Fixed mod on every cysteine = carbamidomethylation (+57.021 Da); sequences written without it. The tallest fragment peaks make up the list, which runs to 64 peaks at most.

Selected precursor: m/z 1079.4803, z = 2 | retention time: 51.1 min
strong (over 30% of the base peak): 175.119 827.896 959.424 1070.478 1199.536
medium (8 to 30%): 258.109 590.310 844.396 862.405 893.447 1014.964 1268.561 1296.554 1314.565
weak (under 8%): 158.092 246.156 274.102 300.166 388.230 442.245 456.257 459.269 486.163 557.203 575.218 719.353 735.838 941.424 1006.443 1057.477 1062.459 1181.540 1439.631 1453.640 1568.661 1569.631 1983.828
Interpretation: EQMDALRN[Deamidated]SYTEEMAAAAR [confident, 99%]
Calculated monoisotopic mass: 2156.9467 Da
Precursor mass error: -0.3 ppm
Intensity explained: 89%
Protein match: 2-oxoisovalerate dehydrogenase subunit alpha (MXAN_4564, Q1D3P1)
Precursor neutral mass: 2156.946 Da
Assigned peaks: 158.092 (y1-NH3) | 175.119 (y1) | 246.156 (y2) | 258.109 (b2) | 300.166 (y3-NH3) | 388.230 (y4) | 442.245 (y5-NH3) | 456.257 (int. DALR) | 459.269 (y5) | 486.163 (b4-H2O) | 557.203 (b5-H2O) | 575.218 (b5) | 590.310 (y6) | 719.353 (y7) | 735.838 (y13(2+)) | 827.896 (y15(2+)) | 844.396 (b7) | 941.424 (b8-H2O) | 959.424 (b8) | 1006.443 (y18-NH3(2+)) | 1014.964 (y18(2+)) | 1070.478 (precursor-H2O(2+)) | 1181.540 (y11-H2O) | 1199.536 (y11) | 1296.554 (y12-H2O) | 1314.565 (y12) | 1439.631 (b12) | 1453.640 (y13-NH3) | 1568.661 (b13) | 1983.828 (b18)

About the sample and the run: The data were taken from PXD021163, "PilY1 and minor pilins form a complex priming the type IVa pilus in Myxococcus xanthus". Taxon: Myxococcus xanthus DK 1622. The sample: strain: DK1622 derivative. The proteins had been digested by trypsin. Which instrument? Q Exactive.